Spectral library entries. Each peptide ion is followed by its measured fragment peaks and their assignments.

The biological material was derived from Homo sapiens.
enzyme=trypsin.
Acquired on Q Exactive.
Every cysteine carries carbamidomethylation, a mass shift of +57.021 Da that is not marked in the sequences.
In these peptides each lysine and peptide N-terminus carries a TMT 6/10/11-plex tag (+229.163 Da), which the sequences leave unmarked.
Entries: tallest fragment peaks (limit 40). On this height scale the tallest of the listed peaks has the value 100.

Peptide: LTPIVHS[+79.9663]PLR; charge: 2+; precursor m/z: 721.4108
110.071 ... 37 [imm H]
158.092 ... 5 [y1-NH3]
167.081 ... 6
173.149 ... 11
175.119 ... 29 [y1]
183.149 ... 9 [PI-CO internal]
186.153 ... 9
211.144 ... 8 [PI internal]
230.170 ... 100 [cleaved tag]
248.180 ... 25
272.171 ... 12
315.259 ... 23 [a1]
343.254 ... 34 [b1]
376.275 ... 14
385.255 ... 21 [y3]
400.275 ... 8
416.307 ... 6 [a2]
444.301 ... 28 [b2]
454.277 ... 5 [y4-H3PO4]
473.328 ... 7
514.826 ... 6
528.823 ... 6 [b8-H3PO4^2+]
531.301 ... 7
574.309 ... 13
591.335 ... 9 [y5-H3PO4]
616.348 ... 6
626.444 ... 9 [a4]
654.438 ... 21 [b4]
663.909 ... 5
672.421 ... 34 [parent-H3PO4^2+]
681.427 ... 14
753.506 ... 16 [b5]
883.515 ... 6
900.540 ... 29 [y8-H3PO4]
918.552 ... 5
1001.587 ... 11 [y9-H3PO4]
1114.670 ... 7
1186.711 ... 6
1187.708 ... 14
1189.716 ... 22
Reliability: very high

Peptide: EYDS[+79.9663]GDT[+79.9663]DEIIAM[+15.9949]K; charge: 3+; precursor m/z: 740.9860
138.055 ... 8
199.071 ... 12
199.180 ... 7
230.159 ... 9
230.169 ... 45 [cleaved tag]
245.076 ... 7
265.678 ... 8
314.097 ... 8
331.217 ... 7 [a1]
359.212 ... 24 [b1]
368.178 ... 14
376.274 ... 52 [y1]
382.175 ... 6
439.689 ... 8
459.311 ... 54 [y2-CH4SO]
481.207 ... 15
502.728 ... 23
515.718 ... 6
522.275 ... 23 [b2]
523.310 ... 21 [y2]
529.715 ... 6
530.348 ... 100 [y3-CH4SO]
538.720 ... 26
539.301 ... 9
594.346 ... 40 [y3]
603.242 ... 9
637.301 ... 27 [b3]
643.432 ... 59 [y4-CH4SO]
706.322 ... 13 [b4-H3PO4]
707.430 ... 17 [y4]
756.516 ... 8 [y5-CH4SO]
763.343 ... 31 [b5-H3PO4]
780.370 ... 6
878.370 ... 31 [b6-H3PO4]
961.407 ... 11
1076.433 ... 21
1174.411 ... 8 [b8-H3PO4]
1177.480 ... 6
1205.476 ... 17
1303.456 ... 8 [b9-H3PO4]
Reliability: very high

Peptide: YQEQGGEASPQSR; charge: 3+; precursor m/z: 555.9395
110.071 ... 57
112.087 ... 16 [imm R-NH3]
115.086 ... 20
147.113 ... 17
158.092 ... 28 [y1-NH3]
175.119 ... 75 [y1]
187.071 ... 21 [GE internal]
208.108 ... 30
226.118 ... 34 [PQ internal]
230.170 ... 100 [cleaved tag]
240.097 ... 15
241.081 ... 18
262.151 ... 15 [y2]
272.171 ... 30
359.213 ... 17
365.238 ... 24 [a1]
390.210 ... 14 [y3]
393.233 ... 71 [b1]
410.259 ... 29
446.244 ... 16
470.234 ... 24 [y4-NH3]
487.261 ... 63 [y4]
493.297 ... 18 [a2]
521.291 ... 81 [b2]
523.787 ... 53
531.333 ... 14
559.328 ... 20
574.294 ... 45 [y5]
590.323 ... 14
602.330 ... 21
622.338 ... 37 [a3]
645.330 ... 51 [y6]
650.333 ... 49 [b3]
667.359 ... 20
688.366 ... 27
731.376 ... 24
732.378 ... 31
778.392 ... 16 [b4]
888.421 ... 32 [y9]
889.437 ... 31
Reliability: very high